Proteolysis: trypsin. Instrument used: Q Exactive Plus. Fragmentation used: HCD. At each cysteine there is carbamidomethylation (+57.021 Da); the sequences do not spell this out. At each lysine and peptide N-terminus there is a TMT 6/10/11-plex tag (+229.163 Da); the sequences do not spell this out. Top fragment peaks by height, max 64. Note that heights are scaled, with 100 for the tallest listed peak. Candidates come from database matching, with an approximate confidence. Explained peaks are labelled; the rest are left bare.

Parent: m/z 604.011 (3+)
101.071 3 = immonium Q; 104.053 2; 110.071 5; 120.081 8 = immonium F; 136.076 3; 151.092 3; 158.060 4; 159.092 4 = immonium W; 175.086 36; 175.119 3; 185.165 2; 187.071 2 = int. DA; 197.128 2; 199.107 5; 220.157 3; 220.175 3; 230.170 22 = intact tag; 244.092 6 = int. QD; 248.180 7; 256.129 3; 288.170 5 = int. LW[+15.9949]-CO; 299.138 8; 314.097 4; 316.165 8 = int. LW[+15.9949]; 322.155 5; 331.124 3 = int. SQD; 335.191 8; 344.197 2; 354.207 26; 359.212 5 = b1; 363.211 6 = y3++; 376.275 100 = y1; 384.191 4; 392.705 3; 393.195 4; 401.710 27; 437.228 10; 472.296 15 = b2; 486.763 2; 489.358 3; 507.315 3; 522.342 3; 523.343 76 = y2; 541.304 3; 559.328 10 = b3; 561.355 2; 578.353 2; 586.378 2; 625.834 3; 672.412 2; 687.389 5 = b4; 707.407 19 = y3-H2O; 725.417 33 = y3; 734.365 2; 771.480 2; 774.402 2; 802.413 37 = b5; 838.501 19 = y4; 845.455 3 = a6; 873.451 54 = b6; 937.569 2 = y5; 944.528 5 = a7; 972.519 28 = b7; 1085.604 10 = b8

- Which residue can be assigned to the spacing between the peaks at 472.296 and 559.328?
  Spacing 87.032 -> serine (S), residue mass 87.032.

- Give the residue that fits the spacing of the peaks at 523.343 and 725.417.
  They sit 202.074 apart, and that matches tryptophan (W) with oxidation (residue mass 202.074).

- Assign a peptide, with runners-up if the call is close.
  {"ELSQDAVLW[+15.9949]FK": "90%"}

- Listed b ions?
  b1, b2, b3, b4, b5, b6, b7 and b8.

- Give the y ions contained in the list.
  y1, y2, y3, y4 and y5.

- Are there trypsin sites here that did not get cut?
  Zero.

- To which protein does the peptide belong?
  DUF4198 domain-containing protein (DQK91_18590, A0A6P1ZCS2), residues 258 to 268.